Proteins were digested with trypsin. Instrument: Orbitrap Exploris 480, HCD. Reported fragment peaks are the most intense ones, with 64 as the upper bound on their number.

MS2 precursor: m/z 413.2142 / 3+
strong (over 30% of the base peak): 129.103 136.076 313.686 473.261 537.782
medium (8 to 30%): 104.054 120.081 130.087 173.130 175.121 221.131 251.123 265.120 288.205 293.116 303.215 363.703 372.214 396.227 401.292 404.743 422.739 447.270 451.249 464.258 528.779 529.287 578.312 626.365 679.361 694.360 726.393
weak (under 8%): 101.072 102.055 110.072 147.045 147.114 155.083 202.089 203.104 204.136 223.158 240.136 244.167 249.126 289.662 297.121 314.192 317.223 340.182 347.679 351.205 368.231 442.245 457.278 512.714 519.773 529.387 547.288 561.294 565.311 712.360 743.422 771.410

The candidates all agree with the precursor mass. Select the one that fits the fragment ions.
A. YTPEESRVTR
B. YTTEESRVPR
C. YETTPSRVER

Option C. Matched b and y ions by option: 3 for A, 5 for B and 7 for C.

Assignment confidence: almost certain, 99%
Labelled peaks: 102.055 [imm E], 136.076 [imm Y], 175.121 [y1], 203.104 [int(TT)], 265.120 [a2], 293.116 [b2], 363.703 [y6-NH3^2], 372.214 [y6^2], 422.739 [y7^2], 442.245 [int(TPSR)], 464.258 [y8-H2O^2], 473.261 [y8^2], 528.779 [y9-H2O^2], 537.782 [y9^2], 726.393 [y6-NH3], 743.422 [y6]